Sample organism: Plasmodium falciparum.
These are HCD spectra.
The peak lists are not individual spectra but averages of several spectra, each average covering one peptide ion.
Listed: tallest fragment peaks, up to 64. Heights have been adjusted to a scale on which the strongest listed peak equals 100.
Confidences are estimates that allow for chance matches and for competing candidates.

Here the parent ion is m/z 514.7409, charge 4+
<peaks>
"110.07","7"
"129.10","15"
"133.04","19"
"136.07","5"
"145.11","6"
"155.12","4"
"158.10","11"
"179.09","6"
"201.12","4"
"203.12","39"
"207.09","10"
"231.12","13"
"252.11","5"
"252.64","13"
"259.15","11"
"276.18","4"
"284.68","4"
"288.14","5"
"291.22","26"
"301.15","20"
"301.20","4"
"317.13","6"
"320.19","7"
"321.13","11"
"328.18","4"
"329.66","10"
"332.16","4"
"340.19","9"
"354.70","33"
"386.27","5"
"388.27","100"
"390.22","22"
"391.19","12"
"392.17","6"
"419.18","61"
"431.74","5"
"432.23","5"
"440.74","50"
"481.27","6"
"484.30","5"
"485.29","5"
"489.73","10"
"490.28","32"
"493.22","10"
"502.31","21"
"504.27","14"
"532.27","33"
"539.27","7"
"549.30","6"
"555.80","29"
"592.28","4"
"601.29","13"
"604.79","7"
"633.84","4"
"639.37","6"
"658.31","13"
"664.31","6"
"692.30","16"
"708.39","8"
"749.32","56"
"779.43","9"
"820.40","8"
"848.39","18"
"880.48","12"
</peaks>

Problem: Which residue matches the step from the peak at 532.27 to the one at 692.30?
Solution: The gap is 160.03, which matches cysteine (C) with carbamidomethylation, residue mass 160.03.

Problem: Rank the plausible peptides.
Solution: [+144.1021]-NC[+57.0215]LC[+57.0215]GVMVTAS[+79.9663]HNPK[+144.1021] - confident, 99%

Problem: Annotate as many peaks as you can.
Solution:
| m/z | ion |
|---|---|
| 110.07 | immonium H |
| 133.04 | immonium C(cam) |
| 145.11 | whole tag |
| 201.12 | int. VT |
| 203.12 | int. VM-28 |
| 231.12 | int. VM |
| 252.11 | int. HN |
| 259.15 | b(1) |
| 288.14 | int. GVM |
| 291.22 | y(1) |
| 317.13 | int. C[+57.0215]GV |
| 320.19 | y(4)(2+) |
| 332.16 | int. MVT |
| 354.70 | y(5)-98(2+) |
| 388.27 | y(2) |
| 390.22 | y(6)-98(2+) |
| 391.19 | a(2) |
| 419.18 | b(2) |
| 440.74 | y(7)-98(2+) |
| 484.30 | y(3)-18 |
| 485.29 | y(3)-17 |
| 489.73 | y(7)(2+) |
| 490.28 | y(8)-98(2+) |
| 502.31 | y(3) |
| 504.27 | a(3) |
| 532.27 | b(3) |
| 539.27 | y(8)(2+) |
| 555.80 | y(9)-98(2+) |
| 604.79 | y(9)(2+) |
| 633.84 | y(11)-98(2+) |
| 639.37 | y(4) |
| 664.31 | a(4) |
| 692.30 | b(4) |
| 708.39 | y(5)-98 |
| 749.32 | b(5) |
| 779.43 | y(6)-98 |
| 820.40 | a(6) |
| 848.39 | b(6) |
| 880.48 | y(7)-98 |

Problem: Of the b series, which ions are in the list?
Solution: b1, b2, b3, b4, b5 and b6.

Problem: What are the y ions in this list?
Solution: y1, y2, y3, y4, y7, y8 and y9.

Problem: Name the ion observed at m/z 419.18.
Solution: Assignment for m/z 419.18: b(2), i.e. the first 2 residues (NC), charge 1+.